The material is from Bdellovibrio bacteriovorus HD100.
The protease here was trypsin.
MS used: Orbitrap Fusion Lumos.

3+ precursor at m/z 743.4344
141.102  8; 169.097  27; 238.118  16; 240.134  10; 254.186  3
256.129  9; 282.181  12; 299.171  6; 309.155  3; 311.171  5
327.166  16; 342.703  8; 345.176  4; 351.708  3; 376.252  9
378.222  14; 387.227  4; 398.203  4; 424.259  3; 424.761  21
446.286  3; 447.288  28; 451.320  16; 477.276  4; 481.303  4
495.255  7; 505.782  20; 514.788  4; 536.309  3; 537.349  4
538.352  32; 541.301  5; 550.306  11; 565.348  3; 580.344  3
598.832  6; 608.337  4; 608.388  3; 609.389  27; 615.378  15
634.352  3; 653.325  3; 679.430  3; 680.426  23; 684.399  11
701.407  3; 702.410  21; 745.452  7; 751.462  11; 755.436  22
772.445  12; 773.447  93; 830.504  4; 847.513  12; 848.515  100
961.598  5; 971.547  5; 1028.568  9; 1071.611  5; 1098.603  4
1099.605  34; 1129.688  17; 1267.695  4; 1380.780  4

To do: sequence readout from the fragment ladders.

Precursor: m/z 743.4344; charge: 3+; neutral mass: 2227.281 Da.

y series from the C-terminal end, starting value H2O + H+ (19.018):
y1 451.320: +432.302 = K(+304.21)
y2 538.352: +87.032 = S
y3 609.389: +71.037 = A
y4 680.426: +71.037 = A
y5 751.462: +71.036 = A
y6 848.515: +97.053 = P
y7 961.598: +113.083 = L/I
y9 1129.688: +168.090 = perhaps A + P (order unknown)
Last y ion to whole peptide (MH+): 1098.60 = a stretch that the mass alone does not identify

Here is the b series, read from the N-terminus and starting from a proton (1.007):
b1 376.252: +375.245 = A with the terminal +304.21
b2 447.288: +71.036 = A
b4 615.378: +168.090 = perhaps A + P (order unknown)
b5 702.410: +87.032 = S
b6 773.447: +71.037 = A
b8 971.547: +198.100 = perhaps P + T (order unknown)
b9 1028.568: +57.021 = G
b10 1099.605: +71.037 = A
b12 1267.695: +168.090 = perhaps A + P (order unknown)
b13 1380.780: +113.085 = L/I

Result: (+304.21)-AA{168.090}SA{198.100}GA{168.090}LPAAASK(+304.21), incomplete where a mass is shown. L stands for leucine or isoleucine, which have the same mass.

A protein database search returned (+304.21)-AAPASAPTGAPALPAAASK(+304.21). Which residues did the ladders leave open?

PA weighs 168.090, for the gap of 168.090.
PT weighs 198.100, for the gap of 198.100.
PA weighs 168.090, for the gap of 168.090.
Calculated mass 2227.282 Da; observed 2227.281 Da.

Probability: 0.99
Peak labels: 848.52 is y6; 773.45 is b6; 1099.61 is b10; 538.35 is y2; 447.29 is b2; 609.39 is y3; 169.10 is int AP; 680.43 is y4; 755.44 is b6-H2O; 702.41 is b5; 424.76 is y6^2; 1129.69 is y9; 327.17 is int APAS; 451.32 is y1; 238.12 is int PAS-H2O; 615.38 is b4; 282.18 is int PAL; 751.46 is y5; 684.40 is b5-H2O; 240.13 is int APA; 256.13 is int PAS; 376.25 is b1; 1028.57 is b9; 141.10 is int AP-CO; 745.45 is a6; 495.26 is int PTGAPA; 1071.61 is a10; 311.17 is int PAAA; 971.55 is b8; 961.60 is y7; 1267.70 is b12; 830.50 is y6-H2O; 481.30 is y7^2; 1380.78 is b13; 398.20 is int PAAAS; 565.35 is y9^2